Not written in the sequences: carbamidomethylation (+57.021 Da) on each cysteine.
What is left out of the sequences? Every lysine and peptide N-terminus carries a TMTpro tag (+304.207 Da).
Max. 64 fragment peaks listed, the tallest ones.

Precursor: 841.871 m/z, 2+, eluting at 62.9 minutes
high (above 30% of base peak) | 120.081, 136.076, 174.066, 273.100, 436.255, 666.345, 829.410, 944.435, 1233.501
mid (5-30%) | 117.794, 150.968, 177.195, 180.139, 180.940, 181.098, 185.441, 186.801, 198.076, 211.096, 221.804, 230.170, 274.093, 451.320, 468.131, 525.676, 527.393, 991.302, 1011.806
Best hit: MTEYDCEFANV (secure)
Modifications: only the fixed ones | Theoretical neutral mass: 1681.7288 Da | Matched intensity: 45% | Cleavages seen: 5 of 10 | Protein: Dermatopontin (DPT, Q07507) | Measured neutral mass: 1681.727 Da | Residues the ladder does not order: T2-E3, C6-E7, F8-V11
Fragment assignments: 120.081 [imm F]; 136.076 [imm Y]; 436.255 [b_1]; 666.345 [b_3]; 829.410 [b_4]; 944.435 [b_5]; 1233.501 [b_7]

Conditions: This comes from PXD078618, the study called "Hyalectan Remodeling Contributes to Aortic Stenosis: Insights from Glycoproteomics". Sample source (organism): Homo sapiens. Glycoproteomic profiling of human aortic valve leaflets to study extracellular matrix and proteoglycan (hyalectan) remodeling in calcific aortic valve disease. Control valves from transplant donors were compared with noncalcified and calcified regions of diseased valves, multiplexed by TMTpro labelling with a pooled reference channel. Digestion: trypsin. These are HCD spectra acquired on Orbitrap Ascend.